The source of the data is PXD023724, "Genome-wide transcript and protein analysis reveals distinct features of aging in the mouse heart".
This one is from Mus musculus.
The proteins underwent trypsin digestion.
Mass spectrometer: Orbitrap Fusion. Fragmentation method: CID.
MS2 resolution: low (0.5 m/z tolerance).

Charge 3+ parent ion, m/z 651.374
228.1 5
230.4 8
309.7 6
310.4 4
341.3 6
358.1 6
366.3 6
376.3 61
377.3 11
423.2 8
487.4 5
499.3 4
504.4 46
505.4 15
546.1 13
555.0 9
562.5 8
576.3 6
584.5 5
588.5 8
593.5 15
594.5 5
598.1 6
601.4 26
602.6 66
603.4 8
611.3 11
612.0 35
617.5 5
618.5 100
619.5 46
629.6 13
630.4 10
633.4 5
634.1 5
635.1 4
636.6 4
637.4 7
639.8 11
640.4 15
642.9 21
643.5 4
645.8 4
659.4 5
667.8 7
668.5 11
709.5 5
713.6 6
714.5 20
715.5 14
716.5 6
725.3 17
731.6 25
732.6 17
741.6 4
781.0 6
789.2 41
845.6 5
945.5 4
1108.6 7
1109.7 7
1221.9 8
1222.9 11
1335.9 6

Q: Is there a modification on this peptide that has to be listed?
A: Yes, it is modified: a TMT 6/10/11-plex tag on K15.

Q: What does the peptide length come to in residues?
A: 15 residues long.

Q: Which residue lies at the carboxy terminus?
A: Lysine, written K.

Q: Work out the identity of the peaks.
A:
m/z 376.3: y1 +K(+229.16)
m/z 504.4: y2 +Q
m/z 618.5: y3 +N
m/z 731.6: y4 +I
m/z 366.3: y4^2
m/z 228.1: b2 +VQ
m/z 341.3: b3 +L
m/z 1108.6: b10
m/z 555.0: b10^2
m/z 1221.9: b11 +L
m/z 611.3: b11^2
m/z 725.3: b13^2 +IN
m/z 789.2: b14^2 +Q
m/z 487.4: y2-NH3
m/z 601.4: y3-NH3
m/z 713.6: y4-H2O
m/z 714.5: y4-NH3
m/z 546.1: b10-H2O^2
m/z 602.6: b11-H2O^2
m/z 377.3: y1 13C
m/z 505.4: y2 13C
m/z 619.5: y3 13C

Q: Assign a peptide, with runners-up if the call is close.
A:
- VQLLHSQNTSLINQK(+229.16) [99%]

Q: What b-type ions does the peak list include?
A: b2, b3, b10, b11, b13 and b14.

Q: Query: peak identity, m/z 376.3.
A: The ion at m/z 376.3 is y1, corresponding to the last residue (K), charge 1+.